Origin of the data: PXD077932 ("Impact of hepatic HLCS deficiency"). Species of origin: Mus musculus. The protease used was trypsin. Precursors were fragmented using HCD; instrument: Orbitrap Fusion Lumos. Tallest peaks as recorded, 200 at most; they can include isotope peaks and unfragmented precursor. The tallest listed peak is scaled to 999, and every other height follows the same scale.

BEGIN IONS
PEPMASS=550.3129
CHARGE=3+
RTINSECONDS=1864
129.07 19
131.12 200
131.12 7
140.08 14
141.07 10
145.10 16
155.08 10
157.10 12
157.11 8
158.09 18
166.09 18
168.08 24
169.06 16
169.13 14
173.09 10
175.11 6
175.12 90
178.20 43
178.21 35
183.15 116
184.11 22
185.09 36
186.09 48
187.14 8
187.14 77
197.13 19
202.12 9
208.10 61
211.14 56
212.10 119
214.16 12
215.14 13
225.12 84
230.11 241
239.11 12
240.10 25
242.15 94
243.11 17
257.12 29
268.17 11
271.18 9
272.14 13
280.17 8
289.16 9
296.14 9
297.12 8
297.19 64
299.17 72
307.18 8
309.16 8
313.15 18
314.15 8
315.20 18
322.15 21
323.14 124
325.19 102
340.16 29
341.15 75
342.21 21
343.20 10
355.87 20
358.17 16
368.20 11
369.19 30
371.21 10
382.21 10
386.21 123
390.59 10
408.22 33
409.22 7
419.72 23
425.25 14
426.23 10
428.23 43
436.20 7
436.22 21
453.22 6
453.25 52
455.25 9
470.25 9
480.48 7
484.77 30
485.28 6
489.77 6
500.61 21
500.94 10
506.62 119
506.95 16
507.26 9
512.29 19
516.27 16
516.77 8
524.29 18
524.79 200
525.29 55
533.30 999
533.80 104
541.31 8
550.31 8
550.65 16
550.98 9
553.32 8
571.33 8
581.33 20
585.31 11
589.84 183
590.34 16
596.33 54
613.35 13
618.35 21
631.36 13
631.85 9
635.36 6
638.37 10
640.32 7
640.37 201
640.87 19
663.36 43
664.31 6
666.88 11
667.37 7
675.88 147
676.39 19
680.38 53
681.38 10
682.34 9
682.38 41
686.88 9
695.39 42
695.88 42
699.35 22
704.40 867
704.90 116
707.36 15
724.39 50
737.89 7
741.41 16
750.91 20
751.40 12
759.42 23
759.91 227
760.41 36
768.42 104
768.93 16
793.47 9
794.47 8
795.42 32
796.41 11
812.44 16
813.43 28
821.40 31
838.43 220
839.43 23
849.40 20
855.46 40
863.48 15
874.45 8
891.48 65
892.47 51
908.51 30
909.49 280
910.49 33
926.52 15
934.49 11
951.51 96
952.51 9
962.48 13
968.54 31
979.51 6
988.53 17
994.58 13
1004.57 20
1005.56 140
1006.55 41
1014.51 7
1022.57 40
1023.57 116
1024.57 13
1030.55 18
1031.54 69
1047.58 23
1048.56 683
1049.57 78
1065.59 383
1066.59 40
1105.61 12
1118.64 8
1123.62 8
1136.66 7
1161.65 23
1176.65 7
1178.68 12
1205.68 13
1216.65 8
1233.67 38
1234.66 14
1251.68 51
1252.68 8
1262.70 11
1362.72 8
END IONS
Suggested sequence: IQGATIPINQARPNR (firm, 99%)
Modified residues: none
Chemical formula: C70H121N25O21
Matched intensity: 70%
Bond coverage: 13 of 14
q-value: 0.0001
Source protein: Cytosolic 10-formyltetrahydrofolate dehydrogenase (Aldh1l1, Q8R0Y6)
Position in protein: 540-554
Organism: Mus musculus
Measured neutral mass: 1647.917 Da
Stretches of unproven order: A11-R12
Peaks accounted for:
- 175.12: y1
- 289.16: y2
- 386.21: y3
- 613.35: y5
- 307.18: y5^2
- 741.41: y6
- 371.21: y6^2
- 855.46: y7
- 428.23: y7^2
- 968.54: y8
- 484.77: y8^2
- 1065.59: y9
- 533.30: y9^2
- 1178.68: y10
- 589.84: y10^2
- 640.37: y11^2
- 675.88: y12^2
- 704.40: y13^2
- 768.42: y14^2
- 242.15: b2
- 299.17: b3
- 157.11: y1-18
- 158.09: y1-17
- 272.14: y2-17
- 368.20: y3-18
- 369.19: y3-17
- 596.33: y5-17
- 724.39: y6-17
- 838.43: y7-17
- 419.72: y7-17^2
- 951.51: y8-17
- 1048.56: y9-17
- 524.79: y9-17^2
- 1161.65: y10-17
- 581.33: y10-17^2
- 1262.70: y11-17
- 631.36: y11-18^2
- 631.85: y11-17^2
- 666.88: y12-18^2
- 667.37: y12-17^2
- 695.39: y13-18^2
- 695.88: y13-17^2
- 759.42: y14-18^2
- 759.91: y14-17^2
- 225.12: b2-17
- 453.25: b5-18
- 214.16: a2
- 271.18: a3
- 550.31: p^3
- 129.07: int. GA
- 145.10: int. AT-28
- 155.08: int. AT-18
- 173.09: int. AT
- 183.15: int. IP-28
- 184.11: int. PN-28
- 186.09: int. QG
- 187.14: int. TI-28
- 197.13: int. TI-18
- 211.14: int. IP
- 212.10: int. PN
- 215.14: int. TI
- 230.11: int. GAT
- 243.11: int. NQ
- 257.12: int. QGA
- 314.15: int. NQA
- 325.19: int. PIN
- 343.20: int. GATI
- 358.17: int. QGAT
- 470.25: int. NQAR
- 680.38: int. PINQAR
- 485.28: y8^2 iso1
- 525.29: y9-17^2 iso1
- 533.80: y9^2 iso1
- 550.65: p^3 iso1
- 550.98: p^3 iso2
- 590.34: y10^2 iso1
- 640.87: y11^2 iso1
- 676.39: y12^2 iso1
- 681.38: int. PINQAR iso1
- 704.90: y13^2 iso1
- 760.41: y14-17^2 iso1
- 768.93: y14^2 iso1
- 839.43: y7-17 iso1
- 952.51: y8-17 iso1
- 1049.57: y9-17 iso1
- 1066.59: y9 iso1